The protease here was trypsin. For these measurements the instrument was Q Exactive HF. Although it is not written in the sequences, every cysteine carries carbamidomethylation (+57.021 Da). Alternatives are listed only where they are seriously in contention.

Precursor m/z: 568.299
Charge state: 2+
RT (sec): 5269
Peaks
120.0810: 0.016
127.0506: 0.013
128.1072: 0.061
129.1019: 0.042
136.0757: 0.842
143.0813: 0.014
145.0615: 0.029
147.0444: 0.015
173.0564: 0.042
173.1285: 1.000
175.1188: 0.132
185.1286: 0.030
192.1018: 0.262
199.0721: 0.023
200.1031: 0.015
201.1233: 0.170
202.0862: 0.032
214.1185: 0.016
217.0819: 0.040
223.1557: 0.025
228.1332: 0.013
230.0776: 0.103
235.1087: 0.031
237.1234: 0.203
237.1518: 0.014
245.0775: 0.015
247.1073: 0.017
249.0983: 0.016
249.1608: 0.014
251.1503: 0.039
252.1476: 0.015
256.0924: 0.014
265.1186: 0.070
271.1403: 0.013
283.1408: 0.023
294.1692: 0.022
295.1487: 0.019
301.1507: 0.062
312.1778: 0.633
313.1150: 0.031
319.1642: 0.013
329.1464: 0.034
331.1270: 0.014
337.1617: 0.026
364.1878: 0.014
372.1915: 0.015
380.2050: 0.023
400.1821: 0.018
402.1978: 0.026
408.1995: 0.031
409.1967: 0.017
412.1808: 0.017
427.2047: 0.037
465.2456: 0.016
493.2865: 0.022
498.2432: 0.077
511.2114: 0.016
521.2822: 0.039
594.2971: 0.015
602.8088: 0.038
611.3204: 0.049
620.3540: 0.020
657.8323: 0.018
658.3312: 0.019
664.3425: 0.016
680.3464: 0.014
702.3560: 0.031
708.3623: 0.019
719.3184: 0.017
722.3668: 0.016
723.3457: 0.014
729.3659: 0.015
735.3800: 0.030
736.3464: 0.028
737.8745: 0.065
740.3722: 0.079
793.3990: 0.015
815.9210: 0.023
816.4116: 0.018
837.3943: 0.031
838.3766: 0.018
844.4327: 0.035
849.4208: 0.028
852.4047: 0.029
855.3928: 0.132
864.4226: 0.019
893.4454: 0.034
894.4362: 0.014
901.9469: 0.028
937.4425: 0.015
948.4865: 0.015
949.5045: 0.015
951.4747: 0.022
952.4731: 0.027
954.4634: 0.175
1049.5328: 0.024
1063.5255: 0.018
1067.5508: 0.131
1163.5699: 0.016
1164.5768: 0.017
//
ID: LAVGDWFTAR (highly likely)
PTMs: none
Elemental formula: C53H78N14O14
Intensity explained: 4%
Bond coverage: 4 of 9
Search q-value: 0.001
Neutral mass: 1134.583 Da
Residues the ladder does not order: L1-A2, G4-D5, W6-A9
Assignments: 120.0810 is imm F, 175.1188 is y_1, 185.1286 is b_2, 680.3464 is y_5, 852.4047 is y_7, 951.4747 is y_8